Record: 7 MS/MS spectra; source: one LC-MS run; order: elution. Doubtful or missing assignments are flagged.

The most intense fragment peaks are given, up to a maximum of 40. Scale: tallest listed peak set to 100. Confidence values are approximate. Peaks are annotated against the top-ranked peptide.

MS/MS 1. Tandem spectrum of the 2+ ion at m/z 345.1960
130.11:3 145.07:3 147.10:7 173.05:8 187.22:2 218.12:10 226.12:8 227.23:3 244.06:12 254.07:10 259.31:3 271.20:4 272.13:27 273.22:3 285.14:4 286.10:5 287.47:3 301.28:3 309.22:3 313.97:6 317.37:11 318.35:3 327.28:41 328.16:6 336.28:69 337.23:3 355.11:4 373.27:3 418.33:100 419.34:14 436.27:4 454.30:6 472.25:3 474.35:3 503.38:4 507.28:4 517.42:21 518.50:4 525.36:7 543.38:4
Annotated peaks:
147.10 → y1
218.12 → y2
317.37 → y3
418.33 → y4
517.42 → y5
173.05 → b2
272.13 → b3
373.27 → b4
472.25 → b5
543.38 → b6
130.11 → y1-NH3
254.07 → b3-H2O
355.11 → b4-H2O
454.30 → b5-H2O
525.36 → b6-H2O
145.07 → a2
244.06 → a3
336.28 → precursor-H2O²⁺
419.34 → y4 M+1
518.50 → y5 M+1
Best match: DGVTVAK 0.95

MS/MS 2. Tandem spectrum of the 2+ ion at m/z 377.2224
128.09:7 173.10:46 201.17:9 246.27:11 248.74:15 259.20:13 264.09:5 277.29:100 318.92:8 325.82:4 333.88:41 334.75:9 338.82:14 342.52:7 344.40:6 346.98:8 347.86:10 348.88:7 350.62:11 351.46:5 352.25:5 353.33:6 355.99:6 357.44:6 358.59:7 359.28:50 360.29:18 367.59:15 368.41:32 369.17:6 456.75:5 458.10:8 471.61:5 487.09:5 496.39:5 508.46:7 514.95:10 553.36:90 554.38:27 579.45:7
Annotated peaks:
246.27 → y2
359.28 → y3
496.39 → y4
248.74 → y4²⁺
553.36 → y5
277.29 → y5²⁺
333.88 → y6²⁺
201.17 → b2
508.46 → b5
579.45 → b6
173.10 → a2
368.41 → precursor-H2O²⁺
360.29 → y3 M+1
554.38 → y5 M+1
Best match: SIGHIAR 0.95

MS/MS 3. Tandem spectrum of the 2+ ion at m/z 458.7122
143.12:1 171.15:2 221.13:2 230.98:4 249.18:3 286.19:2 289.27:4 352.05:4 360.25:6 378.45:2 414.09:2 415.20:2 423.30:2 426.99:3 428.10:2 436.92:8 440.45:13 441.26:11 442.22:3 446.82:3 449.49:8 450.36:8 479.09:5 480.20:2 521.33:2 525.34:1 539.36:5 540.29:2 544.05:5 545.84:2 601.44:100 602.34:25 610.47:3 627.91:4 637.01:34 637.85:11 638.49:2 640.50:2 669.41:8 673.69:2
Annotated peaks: none made
Best match: none found

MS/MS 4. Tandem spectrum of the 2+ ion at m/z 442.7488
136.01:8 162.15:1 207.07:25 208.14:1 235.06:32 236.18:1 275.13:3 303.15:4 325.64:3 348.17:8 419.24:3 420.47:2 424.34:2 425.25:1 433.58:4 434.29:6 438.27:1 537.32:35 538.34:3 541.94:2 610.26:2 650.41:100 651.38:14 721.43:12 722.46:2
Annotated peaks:
275.13 → y3
537.32 → y5
650.41 → y6
325.64 → y6²⁺
721.43 → y7
235.06 → b2
348.17 → b3
207.07 → a2
419.24 → a4
538.34 → y5 M+1
651.38 → y6 M+1
722.46 → y7 M+1
Best match: YAIVYGAK 0.95

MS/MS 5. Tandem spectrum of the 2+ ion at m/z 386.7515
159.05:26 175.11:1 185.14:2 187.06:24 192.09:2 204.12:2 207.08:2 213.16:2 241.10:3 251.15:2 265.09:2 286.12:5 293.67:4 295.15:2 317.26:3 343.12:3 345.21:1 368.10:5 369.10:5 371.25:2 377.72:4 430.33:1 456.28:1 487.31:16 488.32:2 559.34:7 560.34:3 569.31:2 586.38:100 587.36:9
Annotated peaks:
204.12 → y2
317.26 → y3
487.31 → y5
586.38 → y6
293.67 → y6²⁺
187.06 → b2
286.12 → b3
343.12 → b4
456.28 → b5
159.05 → a2
377.72 → precursor-H2O²⁺
488.32 → y5 M+1
587.36 → y6 M+1
Best match: SVVGILGK 0.90

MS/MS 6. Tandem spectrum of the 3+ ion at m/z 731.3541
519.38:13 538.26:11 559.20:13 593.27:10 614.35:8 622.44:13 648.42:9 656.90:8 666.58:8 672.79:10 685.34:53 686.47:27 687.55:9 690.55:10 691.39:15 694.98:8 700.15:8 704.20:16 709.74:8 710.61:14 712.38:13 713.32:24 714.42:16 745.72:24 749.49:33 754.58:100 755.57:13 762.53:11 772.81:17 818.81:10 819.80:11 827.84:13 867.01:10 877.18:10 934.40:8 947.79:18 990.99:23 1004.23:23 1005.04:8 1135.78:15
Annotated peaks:
519.38 → y5
648.42 → y6
749.49 → y7
1135.78 → y11
754.58 → y14²⁺
685.34 → b6
622.44 → b11²⁺
656.90 → b12-H2O²⁺
686.47 → b6 M+1
Best match: [+42.0106]-PTDVVMPQM[+15.9949]GESITEGTITK 0.90

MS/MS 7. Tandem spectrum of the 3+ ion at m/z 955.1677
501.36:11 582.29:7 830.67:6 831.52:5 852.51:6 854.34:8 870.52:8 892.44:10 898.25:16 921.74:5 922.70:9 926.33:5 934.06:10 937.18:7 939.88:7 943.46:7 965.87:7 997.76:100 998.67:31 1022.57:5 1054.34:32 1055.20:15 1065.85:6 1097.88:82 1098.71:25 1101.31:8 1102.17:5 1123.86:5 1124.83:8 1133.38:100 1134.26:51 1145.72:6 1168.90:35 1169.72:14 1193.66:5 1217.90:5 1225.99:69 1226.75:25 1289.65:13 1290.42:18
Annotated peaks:
501.36 → y4
830.67 → y7
943.46 → y8
997.76 → y18²⁺
1054.34 → y19²⁺
1097.88 → y20²⁺
1133.38 → y21²⁺
1168.90 → y22²⁺
1225.99 → y23²⁺
1289.65 → y24²⁺
898.25 → y25³⁺
921.74 → y26³⁺
870.52 → b9
582.29 → b6-NH3
Best match: TALQNAASIAGLM[+15.9949]LTTEAM[+15.9949]ISEIPEKK 0.90

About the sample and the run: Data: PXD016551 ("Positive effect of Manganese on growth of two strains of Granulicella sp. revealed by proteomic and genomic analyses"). The sample derives from Granulicella sp. Recorded for this sample: strain: WH15; genome: CP042596; material: cells (cytosolic protein extract); time: day 4 of growth; medium: PSYL5 medium. The protease here was trypsin. The instrument in this experiment was LTQ Orbitrap Velos; ions were fragmented by CID. Fragment masses are of low resolution, good to about 0.5 m/z.